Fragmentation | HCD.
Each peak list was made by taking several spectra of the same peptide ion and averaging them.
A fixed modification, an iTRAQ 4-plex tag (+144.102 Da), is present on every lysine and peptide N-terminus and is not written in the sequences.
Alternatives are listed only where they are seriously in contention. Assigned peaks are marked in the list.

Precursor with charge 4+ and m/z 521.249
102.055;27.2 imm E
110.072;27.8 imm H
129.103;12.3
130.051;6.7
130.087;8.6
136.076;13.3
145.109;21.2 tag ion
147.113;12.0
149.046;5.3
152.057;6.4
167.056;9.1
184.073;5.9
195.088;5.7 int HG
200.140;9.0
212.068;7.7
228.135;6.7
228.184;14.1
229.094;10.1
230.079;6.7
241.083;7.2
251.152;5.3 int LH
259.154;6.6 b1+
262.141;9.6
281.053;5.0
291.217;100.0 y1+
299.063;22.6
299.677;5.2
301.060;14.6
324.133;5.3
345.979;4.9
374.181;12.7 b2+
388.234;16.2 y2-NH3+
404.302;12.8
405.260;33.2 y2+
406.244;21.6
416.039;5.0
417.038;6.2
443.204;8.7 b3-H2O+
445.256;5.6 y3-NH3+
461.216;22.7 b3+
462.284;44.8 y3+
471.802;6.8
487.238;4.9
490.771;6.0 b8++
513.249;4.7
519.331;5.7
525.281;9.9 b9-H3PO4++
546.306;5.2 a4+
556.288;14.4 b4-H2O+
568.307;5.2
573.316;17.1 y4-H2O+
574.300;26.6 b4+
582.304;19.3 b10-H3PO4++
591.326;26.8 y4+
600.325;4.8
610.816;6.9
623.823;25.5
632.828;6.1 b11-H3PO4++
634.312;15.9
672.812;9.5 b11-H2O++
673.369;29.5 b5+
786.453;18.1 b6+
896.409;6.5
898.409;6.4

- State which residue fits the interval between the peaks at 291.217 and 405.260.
  The spacing of 114.043 matches asparagine (N), whose residue mass is 114.043.

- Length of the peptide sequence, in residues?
  Residues: 16.

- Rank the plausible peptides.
  NDSIVLHGS[Phospho]NTEEGNK
Certainty: 95%

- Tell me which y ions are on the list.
  y1, y2, y3 and y4.

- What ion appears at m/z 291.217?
  The peak at m/z 291.217 is y1+: the last residue (K), charge 1+.